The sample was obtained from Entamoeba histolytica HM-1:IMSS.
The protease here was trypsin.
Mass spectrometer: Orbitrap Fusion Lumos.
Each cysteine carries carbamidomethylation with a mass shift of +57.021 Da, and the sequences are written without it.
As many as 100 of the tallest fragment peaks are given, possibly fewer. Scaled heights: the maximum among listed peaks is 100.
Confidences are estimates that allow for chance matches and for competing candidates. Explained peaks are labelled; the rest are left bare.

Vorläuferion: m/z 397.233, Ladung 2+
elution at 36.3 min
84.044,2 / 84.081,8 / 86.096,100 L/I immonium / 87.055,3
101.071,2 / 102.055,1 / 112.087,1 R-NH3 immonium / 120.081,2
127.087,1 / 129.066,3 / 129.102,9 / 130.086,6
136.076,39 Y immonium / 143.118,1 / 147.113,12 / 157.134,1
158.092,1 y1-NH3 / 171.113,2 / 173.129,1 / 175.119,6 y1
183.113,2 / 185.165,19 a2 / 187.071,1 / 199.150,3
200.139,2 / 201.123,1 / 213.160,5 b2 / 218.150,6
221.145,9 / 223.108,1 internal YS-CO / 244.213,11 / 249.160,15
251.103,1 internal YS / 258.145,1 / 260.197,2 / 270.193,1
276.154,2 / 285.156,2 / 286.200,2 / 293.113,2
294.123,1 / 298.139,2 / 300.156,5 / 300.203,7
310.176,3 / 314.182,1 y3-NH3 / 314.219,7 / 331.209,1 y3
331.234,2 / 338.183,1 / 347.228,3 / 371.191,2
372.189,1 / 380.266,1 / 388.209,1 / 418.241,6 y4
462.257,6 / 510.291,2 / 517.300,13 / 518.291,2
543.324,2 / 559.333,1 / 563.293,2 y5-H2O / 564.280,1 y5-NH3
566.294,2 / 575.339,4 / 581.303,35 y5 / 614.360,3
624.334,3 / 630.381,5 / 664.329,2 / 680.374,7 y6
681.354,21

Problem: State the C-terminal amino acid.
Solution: Residue: arginine (R).

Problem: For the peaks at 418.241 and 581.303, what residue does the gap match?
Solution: The gap is 163.062, which matches tyrosine (Y), residue mass 163.063.

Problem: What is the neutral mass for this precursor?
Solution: With 1.00728 as the proton mass, (m/z − 1.00728) × 2 = 792.451 Da.

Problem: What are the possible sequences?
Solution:
1. IVYSVGR | 99%

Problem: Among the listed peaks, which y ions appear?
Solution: y1, y3, y4, y5 and y6.

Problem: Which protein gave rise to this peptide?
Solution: Chitin synthase export chaperone (EHI_126900, C4LWW6), residues 29 to 35.

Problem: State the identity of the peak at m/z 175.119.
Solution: The identity of the m/z 175.119 peak is y1: the last residue (R), charge 1+.